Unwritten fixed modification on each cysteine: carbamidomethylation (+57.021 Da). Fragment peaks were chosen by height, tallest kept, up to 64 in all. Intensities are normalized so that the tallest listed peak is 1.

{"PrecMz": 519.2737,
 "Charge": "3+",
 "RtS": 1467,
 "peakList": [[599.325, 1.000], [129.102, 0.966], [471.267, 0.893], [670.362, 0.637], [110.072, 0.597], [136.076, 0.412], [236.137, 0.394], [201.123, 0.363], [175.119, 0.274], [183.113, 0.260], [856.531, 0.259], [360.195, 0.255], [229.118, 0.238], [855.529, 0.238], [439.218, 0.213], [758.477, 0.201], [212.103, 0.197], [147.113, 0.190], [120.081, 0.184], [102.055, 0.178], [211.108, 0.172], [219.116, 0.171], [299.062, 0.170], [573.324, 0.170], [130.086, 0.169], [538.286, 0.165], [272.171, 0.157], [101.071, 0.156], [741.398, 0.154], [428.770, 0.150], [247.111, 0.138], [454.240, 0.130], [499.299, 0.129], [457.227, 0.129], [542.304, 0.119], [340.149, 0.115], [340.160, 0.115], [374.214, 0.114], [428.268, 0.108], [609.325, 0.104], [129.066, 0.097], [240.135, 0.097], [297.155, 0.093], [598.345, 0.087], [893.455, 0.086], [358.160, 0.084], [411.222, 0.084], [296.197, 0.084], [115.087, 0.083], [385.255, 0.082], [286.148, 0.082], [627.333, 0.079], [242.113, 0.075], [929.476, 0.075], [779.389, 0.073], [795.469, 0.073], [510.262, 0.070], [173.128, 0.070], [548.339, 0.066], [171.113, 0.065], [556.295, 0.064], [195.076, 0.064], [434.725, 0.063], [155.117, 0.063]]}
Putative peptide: EVEVVASTAAGAPAQR
Match probability: 99%
Modifications: none | Chemical formula: C65H110N20O24 | Explained intensity: 50% | Bond coverage: 12 of 15 | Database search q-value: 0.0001 | Protein: KN motif and ankyrin repeat domain-containing protein 2 (KANK2, Q63ZY3) | Measured neutral mass: 1554.799 Da | Residues the ladder does not order: E1-V2, S7-T8, A14-Q15
Peak assignments: 599.325 [y6]; 471.267 [y4]; 670.362 [y7]; 236.137 [y4++]; 201.123 [a2]; 175.119 [y1]; 229.118 [b2]; 439.218 [b4-H2O]; 102.055 [a1]; 211.108 [b2-H2O]; 538.286 [b5-H2O]; 101.071 [imm(Q)]; 741.398 [y8]; 454.240 [y4-NH3]; 457.227 [b4]; 542.304 [y5]; 340.149 [b3-H2O]; 374.214 [y3]; 609.325 [b6-H2O]; 129.066 [internal-AG]; 240.135 [internal-APA]; 297.155 [internal-PAQ]; 358.160 [b3]; 286.148 [y2-NH3]; 627.333 [b6]; 929.476 [y10]; 171.113 [internal-VA]; 556.295 [b5]
Probably co-isolated: M[+15.9949]VIPNQPPLTATKK (3+, m/z 518.63): 147.113 [y1]; 247.111 [b2]; 360.195 [b3]; 548.339 [y5]; 758.477 [y7]; 855.529 [y8]; 893.455 [b8]

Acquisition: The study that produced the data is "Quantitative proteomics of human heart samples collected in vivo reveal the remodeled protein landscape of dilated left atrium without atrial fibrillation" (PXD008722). organism=Homo sapiens. Conditions of this sample: material: right atrium biopsy; clinical group: mitral valve regurgitation; fraction: 8. For digestion, trypsin was used. Spectra were recorded on Q Exactive using HCD fragmentation.